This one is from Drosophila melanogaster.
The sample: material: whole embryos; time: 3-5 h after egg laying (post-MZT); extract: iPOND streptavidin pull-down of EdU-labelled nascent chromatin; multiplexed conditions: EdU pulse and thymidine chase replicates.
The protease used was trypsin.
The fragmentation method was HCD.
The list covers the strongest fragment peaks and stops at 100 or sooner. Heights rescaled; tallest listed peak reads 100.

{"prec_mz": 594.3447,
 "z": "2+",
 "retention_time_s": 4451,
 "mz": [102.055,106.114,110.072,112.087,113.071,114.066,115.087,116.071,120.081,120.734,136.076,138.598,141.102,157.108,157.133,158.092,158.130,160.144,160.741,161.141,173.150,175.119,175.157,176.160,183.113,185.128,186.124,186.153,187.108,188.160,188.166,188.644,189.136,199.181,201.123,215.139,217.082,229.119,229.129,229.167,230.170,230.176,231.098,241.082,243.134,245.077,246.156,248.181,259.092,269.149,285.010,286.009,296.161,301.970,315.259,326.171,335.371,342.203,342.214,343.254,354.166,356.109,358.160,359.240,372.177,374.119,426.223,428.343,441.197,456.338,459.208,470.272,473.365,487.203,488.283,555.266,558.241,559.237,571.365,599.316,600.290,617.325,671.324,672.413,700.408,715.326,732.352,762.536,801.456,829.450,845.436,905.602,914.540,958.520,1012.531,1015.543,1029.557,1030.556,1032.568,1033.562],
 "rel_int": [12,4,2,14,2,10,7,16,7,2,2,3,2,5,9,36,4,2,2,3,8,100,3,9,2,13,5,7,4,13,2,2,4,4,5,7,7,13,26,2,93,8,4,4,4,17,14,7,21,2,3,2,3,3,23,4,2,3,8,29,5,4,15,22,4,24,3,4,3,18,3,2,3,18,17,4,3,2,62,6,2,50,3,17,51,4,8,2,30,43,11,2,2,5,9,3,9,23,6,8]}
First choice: (tmt)-LLDEEIAR
Confidence: 0.99
Monoisotopic mass: 1186.6760 Da
Explained intensity: 77%
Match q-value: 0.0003
Taxon: Drosophila melanogaster
Labelled peaks: immonium E 102.055 | immonium R-NH3 112.087 | y1-H2O 157.108 | int(IA-CO) 157.133 | y1-NH3 158.092 | y1 175.119 | int(IA) 185.128 | int(LD-CO) 201.123 | int(EI-CO) 215.139 | int(DE-CO) 217.082 | int(LD) 229.119 | y2-NH3 229.129 | tag ion 230.170 | int(EE-CO) 231.098 | int(EE-H2O) 241.082 | int(EI) 243.134 | int(DE) 245.077 | y2 246.156 | int(EE) 259.092 | a1 315.259 | y3-NH3 342.214 | b1 343.254 | int(EEI-H2O) 354.166 | int(DEE-H2O) 356.109 | int(LDE) 358.160 | y3 359.240 | int(EEI) 372.177 | int(DEE) 374.119 | a2 428.343 | b2 456.338 | y4-H2O 470.272 | int(LDEE) 487.203 | y4 488.283 | b3 571.365 | y5-H2O 599.316 | y5 617.325 | a4 672.413 | b4 700.408 | y6-NH3 715.326 | y6 732.352 | a5 801.456 | b5 829.450 | y7 845.436